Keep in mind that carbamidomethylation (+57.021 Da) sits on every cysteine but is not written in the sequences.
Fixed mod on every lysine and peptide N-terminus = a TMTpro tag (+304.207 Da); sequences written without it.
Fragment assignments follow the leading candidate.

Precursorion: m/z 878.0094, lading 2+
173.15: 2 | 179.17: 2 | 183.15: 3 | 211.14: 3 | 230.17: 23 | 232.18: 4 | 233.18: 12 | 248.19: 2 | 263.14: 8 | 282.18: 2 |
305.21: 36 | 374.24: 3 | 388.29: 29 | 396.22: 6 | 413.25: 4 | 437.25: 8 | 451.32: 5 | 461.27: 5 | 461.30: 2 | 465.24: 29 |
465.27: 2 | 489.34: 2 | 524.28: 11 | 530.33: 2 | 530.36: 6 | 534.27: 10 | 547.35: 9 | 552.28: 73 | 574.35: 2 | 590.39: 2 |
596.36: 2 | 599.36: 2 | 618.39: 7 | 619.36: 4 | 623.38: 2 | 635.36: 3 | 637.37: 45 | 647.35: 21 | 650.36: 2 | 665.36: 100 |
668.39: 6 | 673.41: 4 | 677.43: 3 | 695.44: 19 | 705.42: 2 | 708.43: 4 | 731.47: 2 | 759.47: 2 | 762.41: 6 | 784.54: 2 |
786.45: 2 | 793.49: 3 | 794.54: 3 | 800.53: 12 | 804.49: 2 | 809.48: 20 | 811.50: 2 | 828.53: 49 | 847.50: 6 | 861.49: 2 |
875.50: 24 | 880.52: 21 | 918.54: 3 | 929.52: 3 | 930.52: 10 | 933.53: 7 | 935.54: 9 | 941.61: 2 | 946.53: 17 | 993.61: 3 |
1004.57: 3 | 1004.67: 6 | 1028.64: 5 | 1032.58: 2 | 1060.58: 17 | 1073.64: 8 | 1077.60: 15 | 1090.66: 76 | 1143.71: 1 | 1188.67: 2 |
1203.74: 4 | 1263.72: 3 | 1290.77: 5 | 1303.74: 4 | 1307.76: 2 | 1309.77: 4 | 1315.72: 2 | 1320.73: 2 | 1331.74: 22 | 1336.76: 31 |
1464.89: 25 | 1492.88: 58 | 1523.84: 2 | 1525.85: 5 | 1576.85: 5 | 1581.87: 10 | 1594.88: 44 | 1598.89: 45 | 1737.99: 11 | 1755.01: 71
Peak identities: 263.14: y2 | 695.44: y3 | 809.48: y4 | 880.52: y5 | 993.61: y6 | 1090.66: y7 | 1203.74: y8 | 1290.77: y9 | 465.24: b1 | 552.28: b2 | 665.36: b3 | 762.41: b4 | 875.50: b5 | 946.53: b6 | 1060.58: b7 | 1492.88: b8 | 677.43: y3-H2O | 1073.64: y7-NH3 | 534.27: b2-H2O | 647.35: b3-H2O | 437.25: a1 | 524.28: a2 | 637.37: a3 | 847.50: a5 | 918.54: a6 | 1032.58: a7 | 1464.89: a8 | 1755.01: precursor | 183.15: internal-IP-CO | 211.14: internal-IP | 282.18: internal-PLA | 396.22: internal-PLAN | 530.36: internal-KP | 547.35: internal-NK | 618.39: internal-ANK | 731.47: internal-LANK | 828.53: internal-PLANK | 305.21: intact tag
Match: CSIPLANKPF - 99%
Calculated mass: 1754.0046 Da; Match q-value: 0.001; From protein: Four and a half LIM domains protein 1 (FHL1, A0A9F2NR56); Position in protein: 271-280; Organism: Python bivittatus; Observed mass: 1754.004 Da; Specificity: one end was not made by the enzyme; Stretches of unproven order: P9-F10

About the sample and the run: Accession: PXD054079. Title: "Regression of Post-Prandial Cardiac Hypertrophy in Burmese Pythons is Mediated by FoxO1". In terms of species, the sample is from Python bivittatus. Recorded for this sample: material: heart ventricle tissue; mixed: pooled feeding timepoints (TMT multiplex). The sample was digested using trypsin. The instrument was Q Exactive HF-X. Processing: isotope clusters collapsed and converted to charge 1; other peaks left as measured.